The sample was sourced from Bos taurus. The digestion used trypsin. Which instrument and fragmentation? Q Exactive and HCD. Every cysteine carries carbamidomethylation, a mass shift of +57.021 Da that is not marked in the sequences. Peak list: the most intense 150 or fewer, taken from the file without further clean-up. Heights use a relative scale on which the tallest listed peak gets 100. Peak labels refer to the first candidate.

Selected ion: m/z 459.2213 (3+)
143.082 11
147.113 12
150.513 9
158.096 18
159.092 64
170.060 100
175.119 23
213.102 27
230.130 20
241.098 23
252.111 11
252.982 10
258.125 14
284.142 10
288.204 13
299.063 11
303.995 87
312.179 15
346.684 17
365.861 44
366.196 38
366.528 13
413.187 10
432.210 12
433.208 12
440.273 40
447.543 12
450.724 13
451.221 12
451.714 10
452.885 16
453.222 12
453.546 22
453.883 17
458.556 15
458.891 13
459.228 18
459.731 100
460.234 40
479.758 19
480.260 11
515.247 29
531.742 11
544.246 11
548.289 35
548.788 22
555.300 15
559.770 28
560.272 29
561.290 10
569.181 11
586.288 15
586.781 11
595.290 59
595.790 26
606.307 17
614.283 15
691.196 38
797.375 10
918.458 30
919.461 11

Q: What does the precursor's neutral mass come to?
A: The calculation (m/z − 1.00728) × 3 returns 1374.642 Da.

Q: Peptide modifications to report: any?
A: No, none to report.

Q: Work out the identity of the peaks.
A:
- y1 +K, 147.113
- y3 +HR, 440.273
- y4 +D, 555.300
- y5(2+) +H, 346.684
- y7 +PE, 918.458
- y9(2+) +AE, 559.770
- y10(2+) +A, 595.290
- b2 +WA, 258.125
- y7-H2O(2+), 450.724
- y7-NH3(2+), 451.221
- y8-H2O(2+), 515.247
- y10-H2O(2+), 586.288
- y10-NH3(2+), 586.781
- a2, 230.130
- precursor-NH3(3+), 453.546
- Imm-W, 159.092
- precursor-NH3(3+) M+1, 453.883
- y9(2+) M+1, 560.272
- y10(2+) M+1, 595.790
- y7 M+1, 919.461

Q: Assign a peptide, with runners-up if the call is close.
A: WAAEPEHDHRK - 99%

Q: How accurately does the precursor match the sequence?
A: The error is -0.6 ppm, given a calculated m/z of 459.2216.

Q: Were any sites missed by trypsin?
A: 1 left uncut: after R10.

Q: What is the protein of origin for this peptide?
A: Cytochrome c1, heme protein, mitochondrial (CYC1, P00125), residues 276 to 286.

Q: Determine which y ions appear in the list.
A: y1, y3, y4, y5, y7, y9 and y10.